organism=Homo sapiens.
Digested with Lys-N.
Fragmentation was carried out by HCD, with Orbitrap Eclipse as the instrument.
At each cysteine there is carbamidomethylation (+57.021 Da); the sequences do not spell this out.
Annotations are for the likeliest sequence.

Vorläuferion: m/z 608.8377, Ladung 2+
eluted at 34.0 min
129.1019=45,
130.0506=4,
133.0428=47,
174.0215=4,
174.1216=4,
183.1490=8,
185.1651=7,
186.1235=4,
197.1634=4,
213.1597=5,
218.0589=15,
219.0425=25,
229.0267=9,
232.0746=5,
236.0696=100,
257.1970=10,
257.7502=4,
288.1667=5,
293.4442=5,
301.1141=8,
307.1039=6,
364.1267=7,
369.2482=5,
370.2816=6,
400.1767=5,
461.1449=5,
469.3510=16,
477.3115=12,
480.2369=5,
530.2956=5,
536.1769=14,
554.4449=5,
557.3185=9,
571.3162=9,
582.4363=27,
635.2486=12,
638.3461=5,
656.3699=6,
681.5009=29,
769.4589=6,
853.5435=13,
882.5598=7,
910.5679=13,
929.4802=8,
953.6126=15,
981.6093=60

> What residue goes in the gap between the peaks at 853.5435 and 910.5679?
Peak-to-peak difference 57.0244; matches glycine (G), residue mass 57.0215.

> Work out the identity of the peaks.
236.0696 y2 +CG | 307.1039 y3 +A | 364.1267 y4 +G | 536.1769 y6 +GD | 635.2486 y7 +V | 257.1970 b2 +KK | 370.2816 b3 +L | 469.3510 b4 +V | 582.4363 b5 +I | 681.5009 b6 +V | 853.5435 b8 +GD | 910.5679 b9 +G | 981.6093 b10 +A | 571.3162 b11++ +C | 218.0589 y2-H2O | 461.1449 y5-H2O | 953.6126 a10 | 185.1651 internal LV-CO | 213.1597 internal LV | 232.0746 internal AC | 301.1141 internal GDGA | 369.2482 internal VIVG | 133.0428 imm C(cam)

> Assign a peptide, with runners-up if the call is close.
{"KKLVIVGDGACG": 0.99}

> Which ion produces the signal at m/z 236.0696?
The ion observed at m/z 236.0696 is y2. It represents the last 2 residues (CG), charge 1+.

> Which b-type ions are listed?
b2, b3, b4, b5, b6, b8, b9, b10 and b11.

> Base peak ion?
It is y2 at m/z 236.0696: the last 2 residues (CG), charge 1+.